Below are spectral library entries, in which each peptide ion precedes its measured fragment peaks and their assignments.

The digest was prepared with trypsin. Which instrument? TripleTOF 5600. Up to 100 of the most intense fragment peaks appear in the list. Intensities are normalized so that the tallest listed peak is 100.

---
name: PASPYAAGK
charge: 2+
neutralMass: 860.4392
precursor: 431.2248
moz: [129.103, 130.086, 136.076, 141.103, 143.119, 147.111, 159.099, 169.098, 204.136, 233.130, 238.123, 252.038, 256.129, 261.127, 261.198, 275.171, 306.147, 326.966, 330.133, 332.166, 338.183, 343.025, 346.214, 348.152, 366.198, 403.197, 415.034, 419.197, 422.216, 438.194, 490.223, 501.214, 509.267, 516.239, 527.331, 528.347, 578.289, 585.315, 587.292, 606.322, 617.371, 675.348, 691.387, 693.345, 693.372, 703.340, 762.427, 764.377, 764.410, 861.389, 862.452]
I: [50, 30, 28, 43, 19, 32, 16, 57, 28, 94, 22, 32, 41, 47, 21, 25, 14, 39, 30, 39, 21, 25, 44, 22, 14, 29, 15, 21, 32, 15, 21, 11, 25, 11, 29, 7, 11, 25, 26, 100, 11, 14, 20, 68, 65, 7, 11, 32, 43, 32, 14]
ion: ["y1-H2O", "y1-NH3", "immonium Y", "a2", null, "y1", null, "b2", "y2", "PY-CO internal", "b3-H2O", null, "b3", "PY internal", null, "y3", "YAA internal", null, null, null, "y7-H2O++", null, "y4", "SPY internal", null, "PYAA internal", null, "ASPY internal", "prec-H2O++", null, null, null, "y5", "b5", null, null, null, null, "b6", "y6", null, "y7-H2O", null, "y7", null, null, null, null, "y8", null, null]
How sure: 99%

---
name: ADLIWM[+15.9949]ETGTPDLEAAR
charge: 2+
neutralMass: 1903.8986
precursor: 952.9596
moz: [300.157, 317.194, 334.122, 367.237, 385.236, 395.232, 413.242, 446.232, 463.167, 486.236, 501.275, 528.271, 546.200, 559.312, 571.316, 599.323, 682.350, 746.360, 755.355, 771.399, 771.440, 772.393, 788.406, 802.397, 803.380, 841.442, 841.473, 841.960, 841.993, 852.396, 852.421, 853.367, 858.097, 858.437, 872.448, 875.387, 912.417, 920.970, 921.441, 925.481, 929.474, 930.454, 930.492, 931.487, 931.810, 943.953, 944.484, 947.166, 950.438, 976.426, 976.468, 982.495, 989.459, 1003.014, 1012.505, 1018.450, 1030.478, 1030.515, 1030.549, 1033.448, 1046.487, 1047.468, 1070.527, 1089.507, 1100.558, 1116.486, 1116.546, 1117.518, 1134.488, 1134.511, 1134.527, 1134.554, 1141.532, 1159.520, 1159.549, 1159.579, 1174.668, 1174.729, 1175.719, 1193.491, 1242.597, 1306.550, 1306.592, 1306.626, 1307.574, 1428.650, 1428.717, 1456.645, 1474.654, 1474.663, 1491.671, 1492.621, 1492.656, 1492.688, 1492.711, 1492.756, 1493.739, 1718.838, 2838.420, 2846.371]
I: [34, 22, 12, 7, 5, 7, 20, 11, 6, 5, 5, 5, 5, 9, 10, 22, 5, 9, 5, 100, 5, 11, 14, 8, 9, 13, 21, 23, 7, 6, 19, 5, 6, 6, 16, 17, 5, 11, 5, 5, 45, 6, 5, 8, 11, 31, 7, 6, 6, 12, 8, 9, 5, 5, 7, 6, 9, 31, 9, 6, 9, 5, 6, 7, 5, 7, 7, 5, 9, 15, 24, 6, 11, 14, 31, 25, 20, 6, 9, 5, 9, 11, 17, 21, 10, 9, 12, 5, 11, 5, 19, 11, 13, 52, 8, 6, 6, 8, 43, 10]
ion: ["b3", "y3", "WM[+15.9949] internal", null, null, "b4-H2O", "b4", "y4", "WM[+15.9949]E internal", null, null, null, null, "y5", "a5", "b5", "b6-CH4SO", "b6", null, "y7", null, "y7 M+1", null, null, "y14++", null, null, null, null, null, null, null, null, null, "y8", "b7", "y9-NH3", null, null, null, "y9", null, "y9 M+1", null, null, "prec-H2O++", null, null, null, "b8", null, null, null, null, "y10-H2O", null, null, "y10", null, "b9", null, null, "b10-CH4SO", null, null, "b10-H2O", null, null, null, "b10", null, null, "y11-H2O", null, "y11", null, null, null, null, null, "y12-CH4SO", null, "y12", null, "y12 M+1", null, null, null, null, "y13-H2O", null, null, null, "y13", null, null, null, "y15", null, null]
How sure: 99%

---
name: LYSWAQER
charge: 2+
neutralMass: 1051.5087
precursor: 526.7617
moz: [130.066, 136.074, 158.093, 175.120, 200.102, 228.107, 238.084, 246.123, 249.160, 258.122, 269.128, 274.117, 277.155, 345.146, 346.178, 364.191, 398.172, 415.192, 418.744, 419.177, 432.222, 461.202, 469.202, 486.227, 503.239, 503.253, 503.272, 517.748, 518.262, 558.233, 689.312, 689.339, 689.367, 724.329, 746.350, 758.362, 773.909, 776.373, 776.420, 777.269, 777.340, 777.361, 777.400, 786.339, 872.444, 921.383, 921.435, 939.410, 939.466, 1052.509, 1576.858]
I: [3, 23, 3, 5, 4, 3, 3, 9, 32, 2, 3, 10, 16, 3, 2, 6, 3, 4, 4, 3, 9, 2, 2, 2, 5, 13, 12, 3, 3, 2, 3, 16, 2, 1, 2, 5, 1, 100, 5, 1, 5, 4, 7, 2, 1, 1, 3, 8, 7, 29, 2]
ion: [null, "immonium Y", "y1-NH3", "y1", "AQ internal", null, null, "SW-CO internal", "a2", "WA internal", null, "SW internal", "b2", null, "b3-H2O", "b3", null, "y3-NH3", null, null, "y3", null, null, "y4-NH3", null, "y4", null, null, null, null, null, "y5", null, null, null, "y6-H2O", null, "y6", null, null, null, null, null, null, null, null, "y7-H2O", null, null, "prec", null]
How sure: 99%

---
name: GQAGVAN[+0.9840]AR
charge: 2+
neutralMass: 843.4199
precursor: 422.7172
moz: [129.064, 152.035, 169.061, 175.117, 186.081, 246.158, 257.129, 269.122, 315.173, 326.140, 339.169, 343.168, 359.208, 361.184, 368.199, 385.229, 414.214, 432.216, 496.283, 531.296, 588.316, 659.333, 659.369]
I: [20, 20, 20, 20, 46, 100, 20, 26, 13, 22, 13, 13, 13, 22, 22, 13, 13, 46, 13, 20, 59, 66, 46]
ion: ["AG internal", null, "b2-NH3", "y1", "b2", "y2", "b3", null, null, null, null, "y3-H2O", null, "y3", null, null, "prec-NH3++", "y4", null, "y5", "y6", "y7", null]
How sure: 99%

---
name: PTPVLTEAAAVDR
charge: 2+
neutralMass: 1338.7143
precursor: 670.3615
moz: [101.070, 143.119, 169.133, 171.113, 175.112, 175.122, 197.129, 199.105, 228.135, 242.150, 246.157, 273.124, 278.151, 298.176, 299.173, 302.136, 308.161, 310.211, 325.180, 326.161, 326.176, 351.200, 367.238, 369.209, 379.203, 389.213, 395.230, 396.220, 397.205, 411.256, 412.237, 412.257, 415.221, 450.241, 460.251, 468.259, 494.280, 495.294, 508.315, 513.300, 513.322, 531.276, 531.292, 540.304, 554.293, 566.332, 576.806, 584.339, 585.806, 602.309, 602.331, 602.351, 609.369, 642.335, 642.357, 648.355, 661.869, 682.380, 699.375, 731.365, 731.389, 753.387, 757.376, 757.396, 770.400, 828.407, 828.441, 832.402, 832.429, 911.465, 927.488, 929.424, 929.466, 929.500, 945.495, 945.532, 946.517, 1024.548, 1042.525, 1042.557, 1042.595, 1044.544, 1044.585, 1123.600, 1123.606, 1141.535, 1141.584, 1141.617, 1141.631, 1141.644, 1153.571, 1170.617, 1242.647, 1242.671, 1252.666, 1321.702, 1335.490, 1339.720, 1586.875]
I: [2, 1, 6, 7, 1, 3, 5, 3, 2, 1, 7, 1, 2, 2, 9, 1, 1, 4, 1, 1, 2, 1, 2, 1, 1, 1, 3, 1, 1, 2, 1, 3, 1, 1, 3, 1, 1, 2, 3, 3, 1, 2, 4, 2, 1, 2, 2, 2, 3, 4, 6, 3, 1, 1, 9, 2, 2, 1, 1, 8, 2, 1, 6, 6, 2, 7, 5, 18, 9, 2, 3, 1, 13, 4, 19, 7, 4, 2, 4, 7, 1, 2, 4, 3, 1, 1, 5, 21, 35, 7, 1, 2, 1, 3, 1, 6, 1, 100, 1]
ion: [null, null, null, "a2", null, "y1", null, "b2", null, "AAV internal", null, "y2-NH3", "b3-H2O", "TPV internal", null, "TEA internal", null, "PVL internal", null, null, null, null, "a4", null, null, "y3", "b4", null, null, "TPVL internal", null, null, "LTEA internal", null, "y4", null, null, null, "b5", null, null, null, "y5", "PVLTE internal", null, null, null, null, null, null, "y6", null, "b6", null, null, null, "prec-NH3++", null, null, "y7", null, null, null, null, null, null, null, null, "y8", null, "y9-H2O", null, null, null, "y9", null, null, null, null, null, null, null, "y10", null, "y11-H2O", null, null, "y11", null, null, null, null, null, "y12", null, null, null, "prec", null]
How sure: 99%